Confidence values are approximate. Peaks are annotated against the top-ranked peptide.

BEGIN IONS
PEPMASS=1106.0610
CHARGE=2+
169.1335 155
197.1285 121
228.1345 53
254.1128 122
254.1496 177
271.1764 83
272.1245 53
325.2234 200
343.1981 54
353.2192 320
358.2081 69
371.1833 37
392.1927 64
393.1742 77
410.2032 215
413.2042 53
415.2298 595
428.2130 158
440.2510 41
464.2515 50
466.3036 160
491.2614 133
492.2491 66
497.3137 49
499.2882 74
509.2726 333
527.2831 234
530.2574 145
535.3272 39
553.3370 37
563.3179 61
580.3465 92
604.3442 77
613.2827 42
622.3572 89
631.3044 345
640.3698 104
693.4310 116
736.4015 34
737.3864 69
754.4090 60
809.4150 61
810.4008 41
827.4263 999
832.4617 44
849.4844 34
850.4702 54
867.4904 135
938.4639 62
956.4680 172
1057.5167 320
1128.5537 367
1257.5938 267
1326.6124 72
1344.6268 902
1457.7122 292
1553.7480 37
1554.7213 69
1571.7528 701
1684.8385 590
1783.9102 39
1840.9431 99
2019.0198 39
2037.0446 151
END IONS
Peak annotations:
169.1335	internal-PV-CO
197.1285	internal-PV
228.1345	internal-IN
254.1128	b3-H2O
254.1496	internal-PVG
272.1245	b3
353.2192	internal-PVGV
358.2081	y3
410.2032	b5-H2O
413.2042	internal-PVTD
415.2298	y4
428.2130	b5
466.3036	internal-PVGVI
499.2882	a6
509.2726	b6-H2O
527.2831	b6
530.2574	y5
580.3465	internal-PVGVIN
622.3572	b7-H2O
631.3044	y6
640.3698	b7
736.4015	b8-H2O
737.3864	b8-NH3
754.4090	b8
809.4150	y8-H2O
810.4008	y8-NH3
827.4263	y8
849.4844	b9-H2O
850.4702	b9-NH3
867.4904	b9
938.4639	y9-H2O
956.4680	y9
1057.5167	y10
1128.5537	y11
1257.5938	y12
1326.6124	y13-H2O
1344.6268	y13
1457.7122	y14
1553.7480	y15-H2O
1554.7213	y15-NH3
1571.7528	y15
1684.8385	y16
1783.9102	y17
1840.9431	y18
2037.0446	y20
Rank 1: SSPVGVINLSEATEPVTDGPNK [confident, 99%]
Modifications: none; Mass error: +0.4 ppm; Backbone bonds with an ion: 17 of 21; Order not shown by the fragments: P15-V16, P20-K22

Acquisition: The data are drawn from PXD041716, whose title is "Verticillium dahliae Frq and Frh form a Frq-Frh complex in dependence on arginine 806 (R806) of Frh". Taxonomy: Verticillium dahliae JR2. Sample details: strain: JR2; material: mycelium; medium: simulated xylem medium; time: 2 days; extract: GFP pull-down eluate. Digestion of the proteins employed trypsin. Tandem mass spectra were obtained on Q Exactive HF. Charge deconvolution was applied to those fragments whose charge was readable.